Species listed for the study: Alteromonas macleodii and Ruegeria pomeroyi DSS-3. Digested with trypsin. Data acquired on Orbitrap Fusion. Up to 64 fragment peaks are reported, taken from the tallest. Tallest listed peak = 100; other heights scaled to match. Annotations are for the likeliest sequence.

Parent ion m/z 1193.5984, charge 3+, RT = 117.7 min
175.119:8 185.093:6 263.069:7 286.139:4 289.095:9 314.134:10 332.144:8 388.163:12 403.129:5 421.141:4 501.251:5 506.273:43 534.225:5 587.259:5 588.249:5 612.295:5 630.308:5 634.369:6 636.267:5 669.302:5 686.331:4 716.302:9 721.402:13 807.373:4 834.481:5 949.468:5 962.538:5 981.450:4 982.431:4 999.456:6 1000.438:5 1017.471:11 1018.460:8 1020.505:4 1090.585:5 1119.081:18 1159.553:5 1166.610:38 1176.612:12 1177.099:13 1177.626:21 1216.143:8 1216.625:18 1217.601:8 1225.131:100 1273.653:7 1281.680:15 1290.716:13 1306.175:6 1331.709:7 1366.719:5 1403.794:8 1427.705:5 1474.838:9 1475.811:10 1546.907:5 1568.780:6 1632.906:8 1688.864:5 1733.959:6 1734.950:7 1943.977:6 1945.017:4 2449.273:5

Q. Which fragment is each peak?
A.
mz,ion
1225.131,y23++
506.273,y4
1177.626,y10
1119.081,y21++
1216.625,y23-NH3++
1281.680,y24++
721.402,y6
1290.716,y11
388.163,int(C(cam)QV)
1176.612,y22++
1017.471,b9
314.134,b3-H2O
1474.838,y13
289.095,int(QC(cam))
1216.143,y23-H2O++
1403.794,y12
332.144,b3
1632.906,y15
175.119,y1
1734.950,y16 isotope
999.456,b9-H2O
185.093,b2-H2O
634.369,y5
1733.959,y16
630.308,b6
962.538,y8
501.251,int(C(cam)QVI)
1000.438,b9-NH3
834.481,y7
612.295,b6-H2O
1090.585,y9
1688.864,y31++
2449.273,y23

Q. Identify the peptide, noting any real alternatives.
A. TTELGQC(cam)QVIPN(deam)GGNFQTSAALLSQQISKPSFR, 0.98